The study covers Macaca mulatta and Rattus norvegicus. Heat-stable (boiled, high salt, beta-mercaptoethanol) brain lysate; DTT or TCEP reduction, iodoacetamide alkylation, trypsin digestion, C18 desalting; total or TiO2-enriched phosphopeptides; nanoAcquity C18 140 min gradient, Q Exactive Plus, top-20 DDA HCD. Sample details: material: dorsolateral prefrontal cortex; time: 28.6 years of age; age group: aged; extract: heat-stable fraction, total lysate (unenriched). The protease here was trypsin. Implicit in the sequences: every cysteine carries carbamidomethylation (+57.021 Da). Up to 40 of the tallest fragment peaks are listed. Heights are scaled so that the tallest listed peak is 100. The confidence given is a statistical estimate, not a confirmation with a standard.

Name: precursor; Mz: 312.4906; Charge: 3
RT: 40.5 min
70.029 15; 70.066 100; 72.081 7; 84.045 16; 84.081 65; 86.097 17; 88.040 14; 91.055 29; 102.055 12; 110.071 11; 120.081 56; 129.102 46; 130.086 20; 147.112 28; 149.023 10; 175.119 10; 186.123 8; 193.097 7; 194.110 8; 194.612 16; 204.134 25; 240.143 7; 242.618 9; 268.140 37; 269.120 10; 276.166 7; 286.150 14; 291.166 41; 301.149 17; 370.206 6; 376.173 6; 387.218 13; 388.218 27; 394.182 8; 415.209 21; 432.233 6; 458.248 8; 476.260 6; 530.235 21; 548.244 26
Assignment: ERFDPSGK [0.99]
Modified residues: none | Monoisotopic mass: 934.4508 Da | Mass error: -0.9 ppm | Observed mass: 934.450 Da | Order not fixed by the main ion series: E1-R2, F3-D4
Peak annotations:
70.066	immonium P
84.045	immonium E-H2O
84.081	immonium K-NH3
88.040	immonium D
102.055	a1
120.081	immonium F
129.102	y1-H2O
130.086	y1-NH3
147.112	y1
186.123	y2-H2O
194.612	y4 2+
204.134	y2
268.140	b2-H2O
269.120	b2-NH3
286.150	b2
291.166	y3
370.206	y4-H2O
388.218	y4
415.209	b3-H2O
530.235	b4-H2O
548.244	b4